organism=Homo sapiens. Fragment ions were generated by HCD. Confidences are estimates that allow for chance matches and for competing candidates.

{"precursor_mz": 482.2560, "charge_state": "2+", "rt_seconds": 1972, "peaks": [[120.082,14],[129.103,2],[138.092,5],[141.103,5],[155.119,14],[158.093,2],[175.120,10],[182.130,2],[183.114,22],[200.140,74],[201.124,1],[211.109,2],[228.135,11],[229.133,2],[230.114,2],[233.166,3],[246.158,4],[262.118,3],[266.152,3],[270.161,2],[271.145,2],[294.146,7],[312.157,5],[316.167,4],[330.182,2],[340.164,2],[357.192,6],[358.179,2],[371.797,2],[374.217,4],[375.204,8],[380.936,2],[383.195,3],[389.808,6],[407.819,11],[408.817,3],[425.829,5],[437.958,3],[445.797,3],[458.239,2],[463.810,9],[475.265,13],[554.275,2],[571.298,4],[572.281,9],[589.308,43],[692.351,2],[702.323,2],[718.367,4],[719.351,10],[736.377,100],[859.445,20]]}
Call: NLFNTQAR
Estimated confidence: 0.99
PTMs: none
Formula: C41H66N14O13
Mass error: +4.2 ppm
Share of listed intensity explained: 69%
Residues the ladder does not order: N1-L2
Interpreted peaks: y6 736.377, a2 200.140, y5 589.308, Imm-F 120.082, y4 475.265, b2 228.135, y1 175.120, y6-17 719.351, b5-18 572.281, b3 375.204, b3-18 357.192, y6-18 718.367, y5-18 571.298, y2 246.158, y3 374.217, internal FN 262.118, b2-17 211.109, internal TQ 230.114, b3-17 358.179, y1-17 158.093, y4-17 458.239, y2-17 229.133